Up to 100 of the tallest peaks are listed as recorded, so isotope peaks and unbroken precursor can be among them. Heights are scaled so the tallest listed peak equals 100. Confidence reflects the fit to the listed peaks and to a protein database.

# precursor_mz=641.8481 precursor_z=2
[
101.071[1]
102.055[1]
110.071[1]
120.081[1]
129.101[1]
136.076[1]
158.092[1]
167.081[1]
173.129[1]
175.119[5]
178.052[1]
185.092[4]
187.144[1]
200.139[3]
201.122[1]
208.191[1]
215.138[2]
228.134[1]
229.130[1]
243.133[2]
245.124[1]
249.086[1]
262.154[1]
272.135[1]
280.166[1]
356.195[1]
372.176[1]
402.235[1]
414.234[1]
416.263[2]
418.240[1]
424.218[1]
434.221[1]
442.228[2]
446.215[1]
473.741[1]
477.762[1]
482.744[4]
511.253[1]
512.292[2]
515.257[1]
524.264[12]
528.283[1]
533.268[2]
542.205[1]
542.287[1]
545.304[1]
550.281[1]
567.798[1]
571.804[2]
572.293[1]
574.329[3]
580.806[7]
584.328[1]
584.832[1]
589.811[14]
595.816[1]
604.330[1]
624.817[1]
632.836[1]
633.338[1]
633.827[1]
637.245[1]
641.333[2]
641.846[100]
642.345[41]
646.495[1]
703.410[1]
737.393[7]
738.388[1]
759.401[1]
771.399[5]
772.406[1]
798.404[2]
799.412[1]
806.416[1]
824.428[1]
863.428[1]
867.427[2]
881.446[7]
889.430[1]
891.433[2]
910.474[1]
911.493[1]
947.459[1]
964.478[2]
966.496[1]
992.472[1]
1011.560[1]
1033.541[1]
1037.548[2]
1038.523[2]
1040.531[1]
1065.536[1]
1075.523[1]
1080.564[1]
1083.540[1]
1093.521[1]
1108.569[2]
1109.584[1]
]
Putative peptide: (+57.02)-GLQRPEEVAAR
Reliability: tentative, 50%
Not ruled out: none in contention
Peak assignments: 101.071 imm(Q), 102.055 imm(E), 158.092 y1-NH3, 175.119 y1, 200.139 a2, 228.134 b2, 229.130 y2-NH3, 356.195 b3, 416.263 y4, 434.221 b7²⁺, 512.292 b4, 528.283 y9²⁺, 545.304 y5, 632.836 prec-H2O²⁺, 633.338 prec-NH3²⁺, 641.846 prec²⁺, 642.345 prec²⁺ 13C, 771.399 y7, 772.406 y7 13C, 867.427 b7, 910.474 y8-NH3, 966.496 b8, 1037.548 b9, 1038.523 y9-NH3, 1108.569 b10

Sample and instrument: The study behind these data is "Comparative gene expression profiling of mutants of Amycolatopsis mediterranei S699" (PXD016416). Species: Amycolatopsis mediterranei S699. Recorded for this sample: material: cells. The enzyme used for digestion was trypsin. Mass spectrometer: Q Exactive.